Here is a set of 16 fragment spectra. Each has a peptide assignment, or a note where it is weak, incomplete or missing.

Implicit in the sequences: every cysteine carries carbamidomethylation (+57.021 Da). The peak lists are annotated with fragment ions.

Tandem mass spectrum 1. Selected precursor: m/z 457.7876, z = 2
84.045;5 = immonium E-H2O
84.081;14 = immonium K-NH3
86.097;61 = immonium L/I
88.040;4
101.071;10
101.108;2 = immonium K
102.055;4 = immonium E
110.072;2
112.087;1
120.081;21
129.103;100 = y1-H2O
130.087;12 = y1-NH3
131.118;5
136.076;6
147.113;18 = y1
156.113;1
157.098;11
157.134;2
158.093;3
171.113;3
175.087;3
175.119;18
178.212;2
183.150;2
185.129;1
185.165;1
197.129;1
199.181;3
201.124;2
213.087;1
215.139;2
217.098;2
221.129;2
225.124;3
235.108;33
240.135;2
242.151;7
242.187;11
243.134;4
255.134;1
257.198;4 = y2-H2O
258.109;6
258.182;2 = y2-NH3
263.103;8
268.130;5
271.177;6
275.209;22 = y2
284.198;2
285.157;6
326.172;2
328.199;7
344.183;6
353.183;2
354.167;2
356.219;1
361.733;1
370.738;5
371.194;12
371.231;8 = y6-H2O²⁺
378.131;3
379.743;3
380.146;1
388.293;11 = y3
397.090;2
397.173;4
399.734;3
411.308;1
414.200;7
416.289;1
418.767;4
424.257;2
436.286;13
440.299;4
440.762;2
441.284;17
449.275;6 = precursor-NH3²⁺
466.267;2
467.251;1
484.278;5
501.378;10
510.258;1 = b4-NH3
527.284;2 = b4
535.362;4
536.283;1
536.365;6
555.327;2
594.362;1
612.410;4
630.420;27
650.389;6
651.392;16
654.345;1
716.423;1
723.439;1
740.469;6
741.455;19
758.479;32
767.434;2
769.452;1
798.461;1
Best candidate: (+42.01)-LEKNLKK
P(correct): 99%

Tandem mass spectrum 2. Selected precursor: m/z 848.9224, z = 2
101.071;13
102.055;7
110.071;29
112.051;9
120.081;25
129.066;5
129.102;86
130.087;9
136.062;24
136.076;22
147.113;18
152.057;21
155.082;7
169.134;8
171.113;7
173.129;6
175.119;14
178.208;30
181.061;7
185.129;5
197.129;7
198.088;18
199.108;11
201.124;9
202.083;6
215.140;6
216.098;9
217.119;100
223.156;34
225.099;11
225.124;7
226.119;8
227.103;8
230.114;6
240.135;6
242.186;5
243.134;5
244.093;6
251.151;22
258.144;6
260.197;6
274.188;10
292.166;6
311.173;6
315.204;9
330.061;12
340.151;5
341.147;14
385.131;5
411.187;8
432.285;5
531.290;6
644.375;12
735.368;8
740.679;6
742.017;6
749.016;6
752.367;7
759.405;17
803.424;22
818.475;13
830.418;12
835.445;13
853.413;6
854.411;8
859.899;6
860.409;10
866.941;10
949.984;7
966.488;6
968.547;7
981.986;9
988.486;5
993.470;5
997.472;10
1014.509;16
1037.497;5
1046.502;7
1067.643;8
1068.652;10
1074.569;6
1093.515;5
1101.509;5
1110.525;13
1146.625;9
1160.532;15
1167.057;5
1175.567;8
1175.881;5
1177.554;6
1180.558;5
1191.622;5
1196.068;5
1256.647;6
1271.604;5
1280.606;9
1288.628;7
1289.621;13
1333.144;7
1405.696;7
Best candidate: not identified

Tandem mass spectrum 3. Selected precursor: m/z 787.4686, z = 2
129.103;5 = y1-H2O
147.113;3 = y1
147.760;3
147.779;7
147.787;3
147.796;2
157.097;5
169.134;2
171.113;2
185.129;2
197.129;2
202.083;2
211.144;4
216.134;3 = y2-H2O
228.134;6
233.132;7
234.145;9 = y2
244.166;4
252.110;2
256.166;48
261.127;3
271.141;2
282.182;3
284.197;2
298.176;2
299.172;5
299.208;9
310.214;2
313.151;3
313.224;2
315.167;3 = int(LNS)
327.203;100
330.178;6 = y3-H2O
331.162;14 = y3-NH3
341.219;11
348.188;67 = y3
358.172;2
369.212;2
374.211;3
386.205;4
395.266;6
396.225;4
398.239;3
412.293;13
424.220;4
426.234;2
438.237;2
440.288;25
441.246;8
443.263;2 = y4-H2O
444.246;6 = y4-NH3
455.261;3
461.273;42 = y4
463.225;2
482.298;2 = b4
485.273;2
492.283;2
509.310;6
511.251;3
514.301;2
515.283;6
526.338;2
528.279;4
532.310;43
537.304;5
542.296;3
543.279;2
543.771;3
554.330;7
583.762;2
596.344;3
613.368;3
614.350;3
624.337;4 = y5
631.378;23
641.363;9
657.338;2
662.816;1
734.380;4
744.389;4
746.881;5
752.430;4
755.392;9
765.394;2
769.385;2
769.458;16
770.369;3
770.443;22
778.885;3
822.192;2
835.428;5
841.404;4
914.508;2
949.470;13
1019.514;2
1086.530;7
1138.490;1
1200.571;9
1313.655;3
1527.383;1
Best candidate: (+42.01)-TLKPIIKNYLNSK
P(correct): 98%

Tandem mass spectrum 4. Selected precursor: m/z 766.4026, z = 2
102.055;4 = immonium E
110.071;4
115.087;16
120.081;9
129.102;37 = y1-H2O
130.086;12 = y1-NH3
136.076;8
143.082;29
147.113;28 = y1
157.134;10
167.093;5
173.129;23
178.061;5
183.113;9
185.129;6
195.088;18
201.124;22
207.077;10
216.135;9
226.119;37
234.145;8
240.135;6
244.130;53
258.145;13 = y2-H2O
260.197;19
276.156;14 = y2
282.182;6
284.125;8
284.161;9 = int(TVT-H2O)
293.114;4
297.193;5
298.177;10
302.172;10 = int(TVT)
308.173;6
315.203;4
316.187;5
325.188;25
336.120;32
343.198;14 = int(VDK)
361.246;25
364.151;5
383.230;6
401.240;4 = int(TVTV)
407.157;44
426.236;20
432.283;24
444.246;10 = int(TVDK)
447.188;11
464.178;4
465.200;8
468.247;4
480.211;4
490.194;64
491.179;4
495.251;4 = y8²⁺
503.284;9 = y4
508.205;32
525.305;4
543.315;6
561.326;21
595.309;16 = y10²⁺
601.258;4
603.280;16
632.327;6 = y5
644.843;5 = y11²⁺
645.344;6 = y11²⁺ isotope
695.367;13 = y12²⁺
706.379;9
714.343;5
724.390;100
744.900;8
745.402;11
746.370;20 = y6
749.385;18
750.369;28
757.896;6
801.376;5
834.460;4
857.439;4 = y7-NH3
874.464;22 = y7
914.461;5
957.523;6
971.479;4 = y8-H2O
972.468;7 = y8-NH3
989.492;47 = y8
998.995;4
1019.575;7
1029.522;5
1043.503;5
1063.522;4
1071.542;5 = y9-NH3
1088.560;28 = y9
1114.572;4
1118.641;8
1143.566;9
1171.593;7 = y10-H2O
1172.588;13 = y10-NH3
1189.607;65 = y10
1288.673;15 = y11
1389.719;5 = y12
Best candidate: (+42.01)-VTVTVDKNENLEK via the M+1 peak
P(correct): 99%

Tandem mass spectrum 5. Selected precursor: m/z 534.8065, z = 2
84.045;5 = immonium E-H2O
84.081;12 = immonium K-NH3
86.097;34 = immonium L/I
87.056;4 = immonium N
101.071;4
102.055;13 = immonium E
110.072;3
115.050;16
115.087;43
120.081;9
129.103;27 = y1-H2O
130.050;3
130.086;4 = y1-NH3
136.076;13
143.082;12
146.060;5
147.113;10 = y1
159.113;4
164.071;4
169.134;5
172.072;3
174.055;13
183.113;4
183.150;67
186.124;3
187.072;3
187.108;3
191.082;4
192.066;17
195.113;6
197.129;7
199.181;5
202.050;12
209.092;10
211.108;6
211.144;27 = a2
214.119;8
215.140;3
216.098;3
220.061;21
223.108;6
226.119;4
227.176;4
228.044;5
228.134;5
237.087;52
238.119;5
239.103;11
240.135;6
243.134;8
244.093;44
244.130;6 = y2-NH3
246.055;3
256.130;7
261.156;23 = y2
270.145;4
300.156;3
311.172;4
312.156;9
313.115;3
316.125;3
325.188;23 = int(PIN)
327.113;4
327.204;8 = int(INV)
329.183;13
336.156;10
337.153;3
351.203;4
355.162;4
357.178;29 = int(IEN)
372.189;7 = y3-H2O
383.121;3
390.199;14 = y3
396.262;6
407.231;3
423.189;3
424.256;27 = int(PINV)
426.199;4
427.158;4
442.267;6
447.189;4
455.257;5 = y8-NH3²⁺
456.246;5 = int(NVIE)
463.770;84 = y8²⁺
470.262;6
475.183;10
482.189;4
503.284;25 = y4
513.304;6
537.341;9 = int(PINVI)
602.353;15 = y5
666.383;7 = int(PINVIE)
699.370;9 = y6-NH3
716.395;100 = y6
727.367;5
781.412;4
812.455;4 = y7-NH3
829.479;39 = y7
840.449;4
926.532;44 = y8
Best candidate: (+42.01)-VPINVIENK via the M+1 peak
P(correct): 90%

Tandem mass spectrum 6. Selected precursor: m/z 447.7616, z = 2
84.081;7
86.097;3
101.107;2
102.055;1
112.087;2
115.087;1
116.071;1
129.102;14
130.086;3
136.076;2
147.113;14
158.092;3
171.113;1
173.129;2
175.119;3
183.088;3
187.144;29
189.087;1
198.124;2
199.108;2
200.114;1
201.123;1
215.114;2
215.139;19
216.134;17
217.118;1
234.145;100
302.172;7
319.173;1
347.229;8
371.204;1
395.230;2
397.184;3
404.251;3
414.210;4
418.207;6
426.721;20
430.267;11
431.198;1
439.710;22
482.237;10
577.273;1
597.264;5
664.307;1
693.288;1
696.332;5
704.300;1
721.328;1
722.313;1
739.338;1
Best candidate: no confident match

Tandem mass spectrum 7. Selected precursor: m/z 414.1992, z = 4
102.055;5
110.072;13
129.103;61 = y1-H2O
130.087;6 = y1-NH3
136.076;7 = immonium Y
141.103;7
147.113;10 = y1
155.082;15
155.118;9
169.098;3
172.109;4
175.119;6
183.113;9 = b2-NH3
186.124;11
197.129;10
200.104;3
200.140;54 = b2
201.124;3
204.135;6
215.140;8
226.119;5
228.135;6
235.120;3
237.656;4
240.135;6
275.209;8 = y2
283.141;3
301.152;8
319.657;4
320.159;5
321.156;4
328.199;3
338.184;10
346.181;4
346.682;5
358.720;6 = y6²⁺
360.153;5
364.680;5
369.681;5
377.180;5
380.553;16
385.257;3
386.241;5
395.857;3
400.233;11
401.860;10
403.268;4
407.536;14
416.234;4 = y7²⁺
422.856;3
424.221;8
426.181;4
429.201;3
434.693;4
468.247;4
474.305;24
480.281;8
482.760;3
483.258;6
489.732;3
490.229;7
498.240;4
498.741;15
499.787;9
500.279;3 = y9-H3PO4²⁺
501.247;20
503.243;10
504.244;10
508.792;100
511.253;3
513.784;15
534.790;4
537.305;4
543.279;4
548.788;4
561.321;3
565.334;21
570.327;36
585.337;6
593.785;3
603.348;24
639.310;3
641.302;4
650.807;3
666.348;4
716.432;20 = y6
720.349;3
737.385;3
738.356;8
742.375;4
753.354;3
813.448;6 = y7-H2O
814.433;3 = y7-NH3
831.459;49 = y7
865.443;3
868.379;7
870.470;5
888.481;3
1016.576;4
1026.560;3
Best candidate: KAIY(+79.97)S(+79.97)VN(+0.98)VDNLKK via the M+1 peak
P(correct): 98%

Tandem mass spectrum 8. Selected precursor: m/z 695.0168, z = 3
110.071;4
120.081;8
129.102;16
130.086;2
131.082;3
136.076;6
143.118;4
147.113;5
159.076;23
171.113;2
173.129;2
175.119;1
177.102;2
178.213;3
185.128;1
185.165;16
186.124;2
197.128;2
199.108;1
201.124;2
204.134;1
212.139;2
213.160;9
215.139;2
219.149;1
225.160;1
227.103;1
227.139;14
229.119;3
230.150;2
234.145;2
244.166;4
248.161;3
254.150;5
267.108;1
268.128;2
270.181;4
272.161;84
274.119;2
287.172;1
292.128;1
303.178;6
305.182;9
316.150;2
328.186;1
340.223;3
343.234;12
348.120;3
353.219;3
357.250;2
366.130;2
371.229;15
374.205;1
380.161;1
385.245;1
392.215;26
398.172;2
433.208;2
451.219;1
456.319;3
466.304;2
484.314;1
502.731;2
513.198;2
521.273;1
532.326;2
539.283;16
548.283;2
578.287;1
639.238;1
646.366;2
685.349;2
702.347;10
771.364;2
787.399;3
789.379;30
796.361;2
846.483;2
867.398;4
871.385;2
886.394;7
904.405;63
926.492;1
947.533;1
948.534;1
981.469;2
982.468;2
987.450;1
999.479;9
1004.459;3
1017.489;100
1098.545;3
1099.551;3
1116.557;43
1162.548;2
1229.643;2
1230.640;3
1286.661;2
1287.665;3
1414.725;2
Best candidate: no reliable match

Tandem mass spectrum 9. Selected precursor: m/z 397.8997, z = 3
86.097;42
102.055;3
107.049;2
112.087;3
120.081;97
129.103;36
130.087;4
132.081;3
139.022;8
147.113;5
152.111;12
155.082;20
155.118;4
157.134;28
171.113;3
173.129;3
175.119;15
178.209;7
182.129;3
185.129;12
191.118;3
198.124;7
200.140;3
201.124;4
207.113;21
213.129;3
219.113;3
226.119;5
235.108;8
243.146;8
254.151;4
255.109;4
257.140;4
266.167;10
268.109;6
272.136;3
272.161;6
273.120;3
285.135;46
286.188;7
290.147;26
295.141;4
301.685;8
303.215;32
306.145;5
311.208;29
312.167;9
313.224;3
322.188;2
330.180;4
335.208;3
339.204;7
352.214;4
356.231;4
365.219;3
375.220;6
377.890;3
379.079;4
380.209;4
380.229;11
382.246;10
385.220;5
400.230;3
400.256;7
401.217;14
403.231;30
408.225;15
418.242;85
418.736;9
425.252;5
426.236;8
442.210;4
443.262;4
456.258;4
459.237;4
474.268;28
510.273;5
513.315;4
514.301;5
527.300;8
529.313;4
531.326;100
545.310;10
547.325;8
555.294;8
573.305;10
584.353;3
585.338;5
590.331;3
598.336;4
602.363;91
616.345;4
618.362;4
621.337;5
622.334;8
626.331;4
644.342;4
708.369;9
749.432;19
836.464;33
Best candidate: none found

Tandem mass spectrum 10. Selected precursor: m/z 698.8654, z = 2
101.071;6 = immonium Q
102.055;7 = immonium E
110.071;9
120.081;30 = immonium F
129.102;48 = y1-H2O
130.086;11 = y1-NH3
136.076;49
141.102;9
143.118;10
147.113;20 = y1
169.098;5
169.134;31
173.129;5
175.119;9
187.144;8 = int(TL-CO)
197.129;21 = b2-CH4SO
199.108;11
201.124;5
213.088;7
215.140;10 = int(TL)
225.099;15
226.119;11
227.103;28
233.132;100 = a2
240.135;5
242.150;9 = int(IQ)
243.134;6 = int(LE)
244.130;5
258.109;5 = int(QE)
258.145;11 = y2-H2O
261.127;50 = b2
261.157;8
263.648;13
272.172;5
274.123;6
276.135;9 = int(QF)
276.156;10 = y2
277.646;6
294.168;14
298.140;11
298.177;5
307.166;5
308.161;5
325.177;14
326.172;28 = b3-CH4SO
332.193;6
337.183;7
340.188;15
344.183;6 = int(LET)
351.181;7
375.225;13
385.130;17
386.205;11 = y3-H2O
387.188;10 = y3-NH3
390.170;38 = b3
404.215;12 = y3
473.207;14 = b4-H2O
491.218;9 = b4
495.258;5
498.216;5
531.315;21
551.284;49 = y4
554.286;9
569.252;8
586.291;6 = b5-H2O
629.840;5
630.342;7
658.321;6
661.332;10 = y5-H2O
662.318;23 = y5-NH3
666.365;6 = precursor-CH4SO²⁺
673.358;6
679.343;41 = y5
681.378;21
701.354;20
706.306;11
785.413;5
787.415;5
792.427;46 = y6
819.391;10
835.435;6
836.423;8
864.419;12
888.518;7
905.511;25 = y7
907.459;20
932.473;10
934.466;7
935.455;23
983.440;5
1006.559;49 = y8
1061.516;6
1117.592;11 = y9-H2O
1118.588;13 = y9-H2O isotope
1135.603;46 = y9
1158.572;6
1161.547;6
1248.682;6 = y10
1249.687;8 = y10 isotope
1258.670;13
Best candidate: M(+15.99)LETLIQFQEK via the M+1 peak
P(correct): 99%

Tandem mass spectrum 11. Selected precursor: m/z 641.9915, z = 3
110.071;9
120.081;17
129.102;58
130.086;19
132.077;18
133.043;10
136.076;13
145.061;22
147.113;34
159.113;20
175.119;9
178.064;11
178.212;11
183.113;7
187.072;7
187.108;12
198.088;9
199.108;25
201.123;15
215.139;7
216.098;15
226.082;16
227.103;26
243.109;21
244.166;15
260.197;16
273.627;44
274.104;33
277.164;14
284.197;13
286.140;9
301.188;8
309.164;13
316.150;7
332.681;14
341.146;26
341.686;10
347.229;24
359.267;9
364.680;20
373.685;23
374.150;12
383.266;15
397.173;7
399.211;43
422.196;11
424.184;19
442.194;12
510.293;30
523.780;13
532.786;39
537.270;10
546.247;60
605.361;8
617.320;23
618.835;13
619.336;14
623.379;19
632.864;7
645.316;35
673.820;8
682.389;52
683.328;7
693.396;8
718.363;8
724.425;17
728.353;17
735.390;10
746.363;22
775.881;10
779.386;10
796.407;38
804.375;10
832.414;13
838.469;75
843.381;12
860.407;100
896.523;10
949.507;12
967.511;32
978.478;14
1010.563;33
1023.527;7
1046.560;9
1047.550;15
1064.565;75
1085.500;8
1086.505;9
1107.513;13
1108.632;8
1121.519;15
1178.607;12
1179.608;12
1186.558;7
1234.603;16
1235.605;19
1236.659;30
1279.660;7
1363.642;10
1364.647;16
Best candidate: no peptide assigned

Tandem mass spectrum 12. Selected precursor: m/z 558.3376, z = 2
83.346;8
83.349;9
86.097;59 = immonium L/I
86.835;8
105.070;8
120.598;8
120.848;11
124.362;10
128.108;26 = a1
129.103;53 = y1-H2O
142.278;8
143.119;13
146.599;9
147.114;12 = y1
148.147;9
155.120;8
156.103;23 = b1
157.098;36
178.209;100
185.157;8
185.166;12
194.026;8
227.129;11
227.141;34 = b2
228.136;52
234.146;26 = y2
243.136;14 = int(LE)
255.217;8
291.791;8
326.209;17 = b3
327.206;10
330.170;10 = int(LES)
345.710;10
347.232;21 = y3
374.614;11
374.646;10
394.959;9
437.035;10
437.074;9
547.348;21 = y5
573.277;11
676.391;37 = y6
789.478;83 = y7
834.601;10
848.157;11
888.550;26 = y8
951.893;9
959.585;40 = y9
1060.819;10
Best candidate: (+42.01)-IAVLESLLSK via the M+1 peak
P(correct): 90%

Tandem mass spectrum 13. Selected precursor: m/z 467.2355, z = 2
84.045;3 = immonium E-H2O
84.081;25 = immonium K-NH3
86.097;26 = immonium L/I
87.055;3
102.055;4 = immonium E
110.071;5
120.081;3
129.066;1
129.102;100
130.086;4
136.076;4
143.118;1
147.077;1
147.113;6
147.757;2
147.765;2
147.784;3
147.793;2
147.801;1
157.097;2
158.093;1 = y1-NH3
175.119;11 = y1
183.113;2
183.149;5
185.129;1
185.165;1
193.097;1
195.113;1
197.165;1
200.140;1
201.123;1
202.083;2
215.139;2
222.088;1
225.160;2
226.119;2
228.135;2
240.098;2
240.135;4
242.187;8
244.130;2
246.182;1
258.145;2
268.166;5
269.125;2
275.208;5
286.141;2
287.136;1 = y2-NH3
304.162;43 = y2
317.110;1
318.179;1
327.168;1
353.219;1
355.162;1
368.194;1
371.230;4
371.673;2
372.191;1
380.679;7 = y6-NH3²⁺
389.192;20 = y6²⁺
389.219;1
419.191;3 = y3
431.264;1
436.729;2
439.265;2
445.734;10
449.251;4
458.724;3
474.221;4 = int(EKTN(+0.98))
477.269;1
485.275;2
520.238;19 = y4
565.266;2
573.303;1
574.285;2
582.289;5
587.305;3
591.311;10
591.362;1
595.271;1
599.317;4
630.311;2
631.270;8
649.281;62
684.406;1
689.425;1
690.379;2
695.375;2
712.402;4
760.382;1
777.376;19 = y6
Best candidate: (+42.01)-IEKTN(+0.98)ER via the M+1 peak
P(correct): 70%
Not ruled out: (+42.01)-IKETN(+0.98)ER via the M+1 peak (20%)
Two adjacent residues could be the other way round.

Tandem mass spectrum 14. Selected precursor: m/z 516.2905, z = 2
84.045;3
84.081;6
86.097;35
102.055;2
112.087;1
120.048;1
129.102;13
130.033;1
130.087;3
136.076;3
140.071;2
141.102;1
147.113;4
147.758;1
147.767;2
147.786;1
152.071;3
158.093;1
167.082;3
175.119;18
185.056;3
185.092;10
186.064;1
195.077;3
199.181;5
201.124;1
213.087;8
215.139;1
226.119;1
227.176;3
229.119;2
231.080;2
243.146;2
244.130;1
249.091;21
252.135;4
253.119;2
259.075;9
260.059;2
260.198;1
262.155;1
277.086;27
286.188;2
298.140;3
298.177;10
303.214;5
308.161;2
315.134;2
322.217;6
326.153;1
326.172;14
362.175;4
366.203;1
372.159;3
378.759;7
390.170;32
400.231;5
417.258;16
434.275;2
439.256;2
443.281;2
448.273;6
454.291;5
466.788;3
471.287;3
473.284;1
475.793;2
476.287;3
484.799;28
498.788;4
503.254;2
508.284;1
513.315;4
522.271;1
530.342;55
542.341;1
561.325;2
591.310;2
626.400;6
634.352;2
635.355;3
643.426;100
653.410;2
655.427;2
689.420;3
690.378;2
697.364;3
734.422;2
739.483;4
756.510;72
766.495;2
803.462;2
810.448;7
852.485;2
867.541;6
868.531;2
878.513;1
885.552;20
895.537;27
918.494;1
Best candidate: unknown

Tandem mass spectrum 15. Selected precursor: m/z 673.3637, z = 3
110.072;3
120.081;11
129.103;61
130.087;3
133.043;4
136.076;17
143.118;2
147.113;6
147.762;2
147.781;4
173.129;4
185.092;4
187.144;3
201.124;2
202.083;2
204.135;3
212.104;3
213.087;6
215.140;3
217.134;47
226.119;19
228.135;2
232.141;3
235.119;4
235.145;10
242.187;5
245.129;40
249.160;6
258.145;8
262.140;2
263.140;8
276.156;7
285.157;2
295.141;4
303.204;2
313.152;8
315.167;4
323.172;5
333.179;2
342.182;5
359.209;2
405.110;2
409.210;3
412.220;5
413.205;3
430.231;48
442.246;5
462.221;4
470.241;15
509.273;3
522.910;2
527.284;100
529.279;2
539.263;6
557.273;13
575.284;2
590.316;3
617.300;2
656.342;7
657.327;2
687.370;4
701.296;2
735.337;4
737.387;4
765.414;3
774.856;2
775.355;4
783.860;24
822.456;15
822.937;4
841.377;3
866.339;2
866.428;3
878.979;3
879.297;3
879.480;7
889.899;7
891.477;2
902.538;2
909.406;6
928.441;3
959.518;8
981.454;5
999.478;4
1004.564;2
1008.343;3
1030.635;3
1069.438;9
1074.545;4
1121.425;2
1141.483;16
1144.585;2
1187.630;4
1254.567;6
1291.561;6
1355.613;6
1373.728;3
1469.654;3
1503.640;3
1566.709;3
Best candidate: not identified

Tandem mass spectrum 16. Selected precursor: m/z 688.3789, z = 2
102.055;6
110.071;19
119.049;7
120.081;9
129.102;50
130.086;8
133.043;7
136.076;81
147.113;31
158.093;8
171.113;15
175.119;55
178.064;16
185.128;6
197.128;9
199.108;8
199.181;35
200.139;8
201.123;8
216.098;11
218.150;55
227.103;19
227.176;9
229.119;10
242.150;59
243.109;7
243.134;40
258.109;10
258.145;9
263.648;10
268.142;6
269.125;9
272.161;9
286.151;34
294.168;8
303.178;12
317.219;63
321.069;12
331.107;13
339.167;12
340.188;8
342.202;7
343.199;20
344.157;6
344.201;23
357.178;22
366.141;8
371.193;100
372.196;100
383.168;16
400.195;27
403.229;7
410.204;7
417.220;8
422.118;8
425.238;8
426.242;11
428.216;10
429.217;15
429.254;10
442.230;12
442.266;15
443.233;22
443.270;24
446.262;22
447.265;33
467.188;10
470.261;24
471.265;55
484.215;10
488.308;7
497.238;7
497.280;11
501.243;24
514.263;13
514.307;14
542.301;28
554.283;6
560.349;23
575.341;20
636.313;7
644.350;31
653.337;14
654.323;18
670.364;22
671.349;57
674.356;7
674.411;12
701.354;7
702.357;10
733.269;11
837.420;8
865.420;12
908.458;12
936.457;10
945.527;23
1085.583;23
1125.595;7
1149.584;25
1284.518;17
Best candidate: not identified

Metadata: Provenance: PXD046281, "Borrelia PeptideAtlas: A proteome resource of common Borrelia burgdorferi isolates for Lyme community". The sample was obtained from Borreliella burgdorferi. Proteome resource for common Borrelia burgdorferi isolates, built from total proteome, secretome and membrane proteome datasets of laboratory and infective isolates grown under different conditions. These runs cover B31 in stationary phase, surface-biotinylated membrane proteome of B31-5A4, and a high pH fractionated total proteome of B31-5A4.